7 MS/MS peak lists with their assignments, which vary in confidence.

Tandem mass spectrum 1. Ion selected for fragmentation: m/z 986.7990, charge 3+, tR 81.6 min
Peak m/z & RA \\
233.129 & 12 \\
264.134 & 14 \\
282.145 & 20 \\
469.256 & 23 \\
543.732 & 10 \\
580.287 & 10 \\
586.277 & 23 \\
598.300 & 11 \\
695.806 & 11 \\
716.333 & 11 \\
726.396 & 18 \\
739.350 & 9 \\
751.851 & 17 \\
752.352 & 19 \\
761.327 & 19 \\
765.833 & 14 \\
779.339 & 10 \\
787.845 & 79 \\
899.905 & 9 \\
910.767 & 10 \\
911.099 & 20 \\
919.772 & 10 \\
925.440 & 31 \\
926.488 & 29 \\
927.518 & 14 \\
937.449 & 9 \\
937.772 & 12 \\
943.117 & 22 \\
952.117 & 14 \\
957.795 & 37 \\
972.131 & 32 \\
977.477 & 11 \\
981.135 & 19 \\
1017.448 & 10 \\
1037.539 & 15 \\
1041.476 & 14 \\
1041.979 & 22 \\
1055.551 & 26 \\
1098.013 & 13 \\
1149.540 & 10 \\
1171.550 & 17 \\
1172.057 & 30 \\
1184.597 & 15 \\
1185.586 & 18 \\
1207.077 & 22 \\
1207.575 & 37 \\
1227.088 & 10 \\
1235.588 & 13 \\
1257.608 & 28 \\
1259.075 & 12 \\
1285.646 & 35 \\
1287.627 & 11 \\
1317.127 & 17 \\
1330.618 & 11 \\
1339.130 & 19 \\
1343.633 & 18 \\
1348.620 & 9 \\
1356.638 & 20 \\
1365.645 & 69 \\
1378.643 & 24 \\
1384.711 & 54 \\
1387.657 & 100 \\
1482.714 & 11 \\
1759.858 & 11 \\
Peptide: SPPYTAFLGNLPYDVTEESIKEFFR and a calcium ion in place of two protons (+37.947 Da), position not fixed by the fragments - 90%
Peak identities:
469.256 → y3
598.300 → y4
726.396 → y5
1055.551 → y8
1184.597 → y9
1285.646 → y10
1384.711 → y11
1041.476 → y17^2
1098.013 → y18^2
1171.550 → y19^2
1207.077 → y20^2
1257.608 → y21^2
1339.130 → y22^2
1387.657 → y23^2
925.440 → y23^3
957.795 → y24^3
282.145 → b3
580.287 → y4-18
1037.539 → y8-18
1330.618 → y22-17^2
1378.643 → y23-18^2
264.134 → b3-18
1172.057 → b21-18^2
981.135 → p-17^3
1041.979 → y17^2+i
1207.575 → y20^2+i

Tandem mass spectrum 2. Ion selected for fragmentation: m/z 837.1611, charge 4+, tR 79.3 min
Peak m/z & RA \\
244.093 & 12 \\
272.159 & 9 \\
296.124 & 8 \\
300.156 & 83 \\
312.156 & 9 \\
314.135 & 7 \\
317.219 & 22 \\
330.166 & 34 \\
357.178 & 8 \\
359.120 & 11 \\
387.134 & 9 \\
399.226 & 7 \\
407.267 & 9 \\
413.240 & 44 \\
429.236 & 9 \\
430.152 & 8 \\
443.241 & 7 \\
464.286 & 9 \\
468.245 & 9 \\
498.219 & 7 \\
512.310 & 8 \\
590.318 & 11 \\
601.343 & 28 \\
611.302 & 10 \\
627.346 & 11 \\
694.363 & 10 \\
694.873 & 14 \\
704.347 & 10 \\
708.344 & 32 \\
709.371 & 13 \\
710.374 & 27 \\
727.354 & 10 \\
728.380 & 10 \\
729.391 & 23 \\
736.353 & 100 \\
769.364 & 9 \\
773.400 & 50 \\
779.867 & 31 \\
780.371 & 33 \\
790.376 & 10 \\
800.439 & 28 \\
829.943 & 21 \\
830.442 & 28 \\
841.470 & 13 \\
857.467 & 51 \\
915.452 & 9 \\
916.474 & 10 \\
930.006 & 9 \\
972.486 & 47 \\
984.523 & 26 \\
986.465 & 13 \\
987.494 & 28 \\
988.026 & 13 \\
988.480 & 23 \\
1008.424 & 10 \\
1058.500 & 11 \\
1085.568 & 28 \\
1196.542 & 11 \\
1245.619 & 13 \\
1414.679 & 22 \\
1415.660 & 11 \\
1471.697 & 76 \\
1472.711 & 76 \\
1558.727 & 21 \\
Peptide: ADIIVSELLGSFADNELSPEC[+57.0215]LDGAQH[+57.0215]FLK - 40%; or ADIIVSELLGSFADNELSPEC[+57.0215]LDGAQHFLK[+57.0215] - 25%
The fragments leave the site open.
Peak identities, assuming the first:
407.267 → y3
601.343 → y4
729.391 → y5
800.439 → y6
857.467 → y7
429.236 → y7^2
972.486 → y8
1085.568 → y9
1245.619 → y10
1471.697 → y12
736.353 → y12^2
1558.727 → y13
779.867 → y13^2
1196.542 → y21^2
300.156 → b3
413.240 → b4
512.310 → b5
728.380 → b7
841.470 → b8
727.354 → y12-18^2
710.374 → b7-18
272.159 → a3
244.093 → int(NE)
296.124 → int(SPE-18)
312.156 → int(SEL-18)
314.135 → int(SPE)
330.166 → int(SEL)
357.178 → int(NEL)
359.120 → int(DNE)
387.134 → int(PEC[+57.0215])
780.371 → y13^2+i
1472.711 → y12+i

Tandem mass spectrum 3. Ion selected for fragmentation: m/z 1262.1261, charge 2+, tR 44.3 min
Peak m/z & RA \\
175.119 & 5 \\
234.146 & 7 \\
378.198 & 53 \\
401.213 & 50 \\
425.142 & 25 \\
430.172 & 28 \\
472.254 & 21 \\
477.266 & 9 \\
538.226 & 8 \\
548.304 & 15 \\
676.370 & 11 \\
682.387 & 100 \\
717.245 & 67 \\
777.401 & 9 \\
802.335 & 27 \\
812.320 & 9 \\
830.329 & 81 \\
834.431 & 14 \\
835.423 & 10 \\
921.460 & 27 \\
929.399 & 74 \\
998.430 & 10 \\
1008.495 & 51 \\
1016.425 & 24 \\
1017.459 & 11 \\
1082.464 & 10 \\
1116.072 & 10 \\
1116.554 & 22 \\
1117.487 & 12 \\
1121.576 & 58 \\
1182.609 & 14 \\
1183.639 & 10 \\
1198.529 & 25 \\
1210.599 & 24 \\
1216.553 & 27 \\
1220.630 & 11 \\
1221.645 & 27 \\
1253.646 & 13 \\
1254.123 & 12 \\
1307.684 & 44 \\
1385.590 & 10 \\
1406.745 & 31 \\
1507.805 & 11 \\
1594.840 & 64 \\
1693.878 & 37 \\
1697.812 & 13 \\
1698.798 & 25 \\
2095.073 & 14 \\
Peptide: YEHDD[+57.0215]IVSTVSVLSSGTQAVSGSK - 20%; or YEHD[+57.0215]DIVSTVSVLSSGTQAVSGSK - 15%
The fragments leave the site open.
Peak identities, assuming the first:
234.146 → y2
378.198 → y4
477.266 → y5
548.304 → y6
676.370 → y7
777.401 → y8
834.431 → y9
921.460 → y10
1008.495 → y11
1121.576 → y12
1220.630 → y13
1307.684 → y14
1406.745 → y15
1507.805 → y16
1594.840 → y17
1693.878 → y18
1116.072 → y22^2
430.172 → b3
717.245 → b5
830.329 → b6
929.399 → b7
1016.425 → b8
1117.487 → b9
1216.553 → b10
812.320 → b6-18
998.430 → b8-18
1198.529 → b10-18
802.335 → a6
425.142 → int(HDD[+57.0215])
538.226 → int(HDD[+57.0215]I)

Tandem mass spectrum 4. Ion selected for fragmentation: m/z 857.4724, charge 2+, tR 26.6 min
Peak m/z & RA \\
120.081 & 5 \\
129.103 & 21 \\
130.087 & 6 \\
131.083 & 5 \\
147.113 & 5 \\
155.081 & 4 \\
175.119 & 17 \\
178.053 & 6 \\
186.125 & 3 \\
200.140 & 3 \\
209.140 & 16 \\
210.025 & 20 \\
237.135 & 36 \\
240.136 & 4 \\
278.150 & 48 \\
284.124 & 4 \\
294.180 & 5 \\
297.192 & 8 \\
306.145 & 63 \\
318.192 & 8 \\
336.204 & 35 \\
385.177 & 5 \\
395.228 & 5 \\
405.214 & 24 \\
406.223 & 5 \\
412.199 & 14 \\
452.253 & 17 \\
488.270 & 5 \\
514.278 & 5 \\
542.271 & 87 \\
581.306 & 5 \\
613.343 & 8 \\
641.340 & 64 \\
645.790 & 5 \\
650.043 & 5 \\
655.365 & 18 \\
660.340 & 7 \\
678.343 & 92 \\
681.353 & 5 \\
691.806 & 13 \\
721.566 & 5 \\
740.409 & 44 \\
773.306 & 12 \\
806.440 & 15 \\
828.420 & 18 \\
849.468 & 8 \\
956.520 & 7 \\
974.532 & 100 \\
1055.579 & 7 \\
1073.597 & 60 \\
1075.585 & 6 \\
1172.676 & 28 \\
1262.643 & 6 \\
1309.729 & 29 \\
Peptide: [+57.0215]-TFVHVVPAKPEGTFK - 70%
Peak identities:
147.113 → y1
294.180 → y2
395.228 → y3
452.253 → y4
678.343 → y6
806.440 → y7
974.532 → y9
1073.597 → y10
1172.676 → y11
1309.729 → y12
655.365 → y12^2
306.145 → b2
405.214 → b3
542.271 → b4
641.340 → b5
740.409 → b6
129.103 → y1-18
130.087 → y1-17
660.340 → y6-18
956.520 → y9-18
1055.579 → y10-18
131.083 → a1
278.150 → a2
514.278 → a4
613.343 → a5
200.140 → int(AK)
209.140 → int(VH-28)
237.135 → int(VH)
284.124 → int(PEG)
297.192 → int(PAK)
336.204 → int(VHV)
120.081 → immonium F

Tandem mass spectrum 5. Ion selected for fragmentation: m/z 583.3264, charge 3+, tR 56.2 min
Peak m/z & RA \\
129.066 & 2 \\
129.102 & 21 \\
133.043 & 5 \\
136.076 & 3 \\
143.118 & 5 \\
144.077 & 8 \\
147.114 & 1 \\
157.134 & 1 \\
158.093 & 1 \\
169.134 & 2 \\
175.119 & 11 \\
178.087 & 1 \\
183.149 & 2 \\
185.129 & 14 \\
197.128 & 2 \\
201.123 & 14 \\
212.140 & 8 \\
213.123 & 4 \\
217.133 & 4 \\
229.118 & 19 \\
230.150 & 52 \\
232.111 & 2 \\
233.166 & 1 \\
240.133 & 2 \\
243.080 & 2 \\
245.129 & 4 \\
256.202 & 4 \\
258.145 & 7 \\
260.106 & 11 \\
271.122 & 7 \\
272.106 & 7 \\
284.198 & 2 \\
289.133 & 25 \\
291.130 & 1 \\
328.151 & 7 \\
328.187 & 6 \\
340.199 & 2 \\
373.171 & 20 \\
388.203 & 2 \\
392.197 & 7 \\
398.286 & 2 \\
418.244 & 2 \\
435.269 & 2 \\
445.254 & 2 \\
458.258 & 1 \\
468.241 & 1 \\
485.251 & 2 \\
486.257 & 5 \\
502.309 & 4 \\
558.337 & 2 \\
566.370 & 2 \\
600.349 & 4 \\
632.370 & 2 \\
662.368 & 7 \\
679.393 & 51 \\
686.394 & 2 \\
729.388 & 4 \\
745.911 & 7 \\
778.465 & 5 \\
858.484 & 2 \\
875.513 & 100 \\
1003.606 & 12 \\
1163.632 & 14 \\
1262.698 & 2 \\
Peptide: [+57.0215]-SLDIVC[+57.0215]KPVPFFLR - 70%
Peak identities:
175.119 → y1
435.269 → y3
679.393 → y5
340.199 → y5^2
778.465 → y6
875.513 → y7
1003.606 → y8
502.309 → y8^2
1163.632 → y9
1262.698 → y10
745.911 → y12^2
258.145 → b2
373.171 → b3
486.257 → b4
158.093 → y1-17
418.244 → y3-17
662.368 → y5-17
858.484 → y7-17
240.133 → b2-18
468.241 → b4-18
230.150 → a2
458.258 → a4
169.134 → int(PV-28)
197.128 → int(PV)
201.123 → int(LD-28)
217.133 → int(PF-28)
229.118 → int(LD)
232.111 → int(VC[+57.0215]-28)
245.129 → int(PF)
260.106 → int(VC[+57.0215])
289.133 → int(C[+57.0215]K)
328.187 → int(DIV)
388.203 → int(VC[+57.0215]K)
392.197 → int(PFF)
485.251 → int(VC[+57.0215]KP)
133.043 → immonium C(cam)

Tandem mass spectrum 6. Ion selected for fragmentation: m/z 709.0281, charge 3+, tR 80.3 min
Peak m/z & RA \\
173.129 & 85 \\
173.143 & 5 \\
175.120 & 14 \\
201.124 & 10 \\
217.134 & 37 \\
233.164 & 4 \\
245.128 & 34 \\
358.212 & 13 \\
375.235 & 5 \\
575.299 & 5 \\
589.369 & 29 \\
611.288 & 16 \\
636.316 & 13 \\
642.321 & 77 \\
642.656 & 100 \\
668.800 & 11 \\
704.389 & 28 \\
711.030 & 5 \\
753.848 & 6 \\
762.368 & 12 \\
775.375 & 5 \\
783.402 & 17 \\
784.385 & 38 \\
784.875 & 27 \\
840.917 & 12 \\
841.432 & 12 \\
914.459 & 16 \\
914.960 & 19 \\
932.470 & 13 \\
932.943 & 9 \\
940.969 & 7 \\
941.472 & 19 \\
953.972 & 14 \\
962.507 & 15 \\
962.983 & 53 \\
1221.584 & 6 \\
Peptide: TVPFLPLLGGC[+57.0215]IDDTILSR with a calcium ion in place of two protons (+37.947 Da) (unlocalised) - 40%
Peak identities:
175.120 → y1
375.235 → y3
589.369 → y5
704.389 → y6
784.385 → y14^2
840.917 → y15^2
914.459 → y16^2
962.983 → y17^2
642.321 → y17^3
201.124 → b2
245.128 → y2-17
358.212 → y3-17
775.375 → y14-18^2
953.972 → y17-18^2
173.129 → a2
642.656 → y17^3+i
914.960 → y16^2+i

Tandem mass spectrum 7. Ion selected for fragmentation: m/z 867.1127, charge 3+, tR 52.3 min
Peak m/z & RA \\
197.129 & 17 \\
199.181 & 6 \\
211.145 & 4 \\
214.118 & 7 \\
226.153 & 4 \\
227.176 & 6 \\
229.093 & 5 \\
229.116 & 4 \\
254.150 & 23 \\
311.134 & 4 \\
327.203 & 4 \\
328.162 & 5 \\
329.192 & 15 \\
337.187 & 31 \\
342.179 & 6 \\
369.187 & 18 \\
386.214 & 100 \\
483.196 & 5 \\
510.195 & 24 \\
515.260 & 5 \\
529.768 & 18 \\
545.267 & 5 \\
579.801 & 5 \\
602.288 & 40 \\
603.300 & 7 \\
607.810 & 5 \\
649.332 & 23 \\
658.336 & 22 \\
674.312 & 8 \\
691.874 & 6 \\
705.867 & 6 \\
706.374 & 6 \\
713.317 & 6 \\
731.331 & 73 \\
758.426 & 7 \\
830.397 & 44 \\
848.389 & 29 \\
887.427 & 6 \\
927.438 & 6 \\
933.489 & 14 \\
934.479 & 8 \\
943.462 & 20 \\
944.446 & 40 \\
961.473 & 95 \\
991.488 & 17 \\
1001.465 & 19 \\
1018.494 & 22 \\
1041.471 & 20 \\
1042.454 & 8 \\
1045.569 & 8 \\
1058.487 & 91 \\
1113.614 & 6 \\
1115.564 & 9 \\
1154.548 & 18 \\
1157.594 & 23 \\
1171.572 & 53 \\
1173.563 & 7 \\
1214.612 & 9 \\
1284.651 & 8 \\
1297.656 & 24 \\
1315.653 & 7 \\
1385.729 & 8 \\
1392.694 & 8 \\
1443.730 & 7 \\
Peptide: no peptide assigned

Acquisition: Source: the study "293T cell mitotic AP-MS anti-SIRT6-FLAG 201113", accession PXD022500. Organism of origin: Homo sapiens. The sample: strain: HEK293T; material: cells; treatment: paclitaxel (mitotic arrest); time: mitosis; medium: DMEM with 10% fetal bovine serum; extract: anti-FLAG immunoprecipitation, in-gel digest. The digest was prepared with trypsin. Fragmentation by HCD; spectra measured on Q Exactive HF.